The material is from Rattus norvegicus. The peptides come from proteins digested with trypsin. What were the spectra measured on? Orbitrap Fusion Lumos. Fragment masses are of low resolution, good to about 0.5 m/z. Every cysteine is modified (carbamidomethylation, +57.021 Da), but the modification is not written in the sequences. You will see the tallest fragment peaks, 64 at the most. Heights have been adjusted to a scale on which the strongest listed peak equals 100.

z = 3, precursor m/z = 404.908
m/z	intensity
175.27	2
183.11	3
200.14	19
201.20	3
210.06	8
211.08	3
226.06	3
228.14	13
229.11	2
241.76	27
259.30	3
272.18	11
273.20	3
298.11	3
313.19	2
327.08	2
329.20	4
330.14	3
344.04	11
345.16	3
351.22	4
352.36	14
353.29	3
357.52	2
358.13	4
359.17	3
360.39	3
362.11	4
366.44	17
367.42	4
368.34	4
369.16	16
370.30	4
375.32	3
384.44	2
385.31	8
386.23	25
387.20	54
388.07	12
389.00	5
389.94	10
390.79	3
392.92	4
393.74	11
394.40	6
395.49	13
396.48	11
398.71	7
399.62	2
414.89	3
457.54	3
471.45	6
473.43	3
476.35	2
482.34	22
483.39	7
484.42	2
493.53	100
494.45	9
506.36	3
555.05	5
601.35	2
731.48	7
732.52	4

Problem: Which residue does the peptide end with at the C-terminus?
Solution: R = arginine.

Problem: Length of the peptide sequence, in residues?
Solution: Peptide length = 10 residues.

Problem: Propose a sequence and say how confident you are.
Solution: {"NIFKDLPLPR": "99%"}

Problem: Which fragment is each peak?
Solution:
a2	200.14
b2	228.14
y4^2	241.76
y2	272.18
b6^2	366.44
b3	375.32
y3	385.31
y4	482.34
y4 iso1	483.39
y8^2	493.53
b6	731.48
b6 iso1	732.52